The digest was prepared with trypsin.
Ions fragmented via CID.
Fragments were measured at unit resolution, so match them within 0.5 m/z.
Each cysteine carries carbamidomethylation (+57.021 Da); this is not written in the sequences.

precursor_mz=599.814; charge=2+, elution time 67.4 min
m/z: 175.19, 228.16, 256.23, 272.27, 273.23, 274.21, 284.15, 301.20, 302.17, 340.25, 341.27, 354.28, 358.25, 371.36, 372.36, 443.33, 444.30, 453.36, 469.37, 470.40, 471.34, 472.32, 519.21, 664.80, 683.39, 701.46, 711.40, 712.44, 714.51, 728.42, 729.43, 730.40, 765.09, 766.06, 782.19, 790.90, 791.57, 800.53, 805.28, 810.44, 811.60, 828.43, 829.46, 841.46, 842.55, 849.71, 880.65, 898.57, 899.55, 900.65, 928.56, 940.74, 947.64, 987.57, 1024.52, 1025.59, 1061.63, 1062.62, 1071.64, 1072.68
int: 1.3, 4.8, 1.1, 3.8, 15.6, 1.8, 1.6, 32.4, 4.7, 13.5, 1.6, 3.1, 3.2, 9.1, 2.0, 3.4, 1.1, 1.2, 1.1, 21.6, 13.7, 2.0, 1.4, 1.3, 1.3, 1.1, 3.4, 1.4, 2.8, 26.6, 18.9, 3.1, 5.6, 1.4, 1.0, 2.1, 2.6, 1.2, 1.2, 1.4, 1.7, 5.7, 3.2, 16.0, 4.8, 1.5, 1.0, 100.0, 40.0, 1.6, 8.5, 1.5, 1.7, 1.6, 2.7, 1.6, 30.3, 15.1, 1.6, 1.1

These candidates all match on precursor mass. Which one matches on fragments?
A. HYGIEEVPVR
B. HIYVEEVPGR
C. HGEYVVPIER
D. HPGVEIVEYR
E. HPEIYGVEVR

A fits best. The number of matched b and y ions is 14 for A, 3 for B, 5 for C, 4 for D and 4 for E.

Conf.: confident, 99%
What each peak is: 175.19 is y1, 371.36 is y3, 470.40 is y4, 728.42 is y6, 841.46 is y7, 898.57 is y8, 1061.63 is y9, 301.20 is b2, 358.25 is b3, 471.34 is b4, 729.43 is b6, 828.43 is b7, 1024.52 is b9, 354.28 is y3-NH3, 340.25 is b3-H2O, 273.23 is a2, 443.33 is a4, 372.36 is y3 13C, 472.32 is b4 13C, 730.40 is b6 13C, 829.46 is b7 13C, 842.55 is y7 13C, 899.55 is y8 13C, 1025.59 is b9 13C, 1062.62 is y9 13C